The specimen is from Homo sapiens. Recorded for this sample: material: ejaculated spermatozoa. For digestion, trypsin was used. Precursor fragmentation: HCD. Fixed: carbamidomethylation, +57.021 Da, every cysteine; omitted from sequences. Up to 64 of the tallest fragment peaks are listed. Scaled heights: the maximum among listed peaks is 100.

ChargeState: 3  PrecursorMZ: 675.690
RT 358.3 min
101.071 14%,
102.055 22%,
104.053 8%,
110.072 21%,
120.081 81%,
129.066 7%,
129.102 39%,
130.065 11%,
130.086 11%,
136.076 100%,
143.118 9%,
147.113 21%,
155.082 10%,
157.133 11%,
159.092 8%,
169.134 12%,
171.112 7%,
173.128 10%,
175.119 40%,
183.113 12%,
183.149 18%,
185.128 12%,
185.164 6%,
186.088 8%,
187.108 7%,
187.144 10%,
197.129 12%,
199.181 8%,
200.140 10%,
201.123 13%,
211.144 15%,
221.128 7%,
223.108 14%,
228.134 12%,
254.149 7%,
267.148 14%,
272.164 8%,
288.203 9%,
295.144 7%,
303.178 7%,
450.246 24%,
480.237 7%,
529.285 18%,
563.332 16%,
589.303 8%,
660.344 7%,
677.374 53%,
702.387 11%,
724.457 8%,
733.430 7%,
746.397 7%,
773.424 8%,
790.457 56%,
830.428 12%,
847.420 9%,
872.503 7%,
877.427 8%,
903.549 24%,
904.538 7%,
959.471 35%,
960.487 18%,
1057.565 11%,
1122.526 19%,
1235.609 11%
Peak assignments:
mz,ion
175.119,y1 +R
303.178,y2 +Q
450.246,y3 +F
563.332,y4 +L
677.374,y5 +N
790.457,y6 +L
903.549,y7 +I
830.428,b7
959.471,b8 +E
480.237,b8(2+)
1122.526,b9 +Y
1235.609,b10 +I
660.344,y5-NH3
773.424,y6-NH3
200.140,internal LN-CO
228.134,internal LN
101.071,immonium Q
102.055,immonium E
120.081,immonium F
136.076,immonium Y
Proposed peptides:
1. KLTEETQEYILNLFQR: 90%
Theoretical neutral mass: 2024.0579 Da | Intensity explained: 53% | Backbone bonds with an ion: 9 of 15 | From protein: Dynein axonemal heavy chain 6 (DNAH6, Q9C0G6) | Position in protein: 1919-1934 | Protein's organism: Homo sapiens | Order not fixed by the main ion series: K1-Q7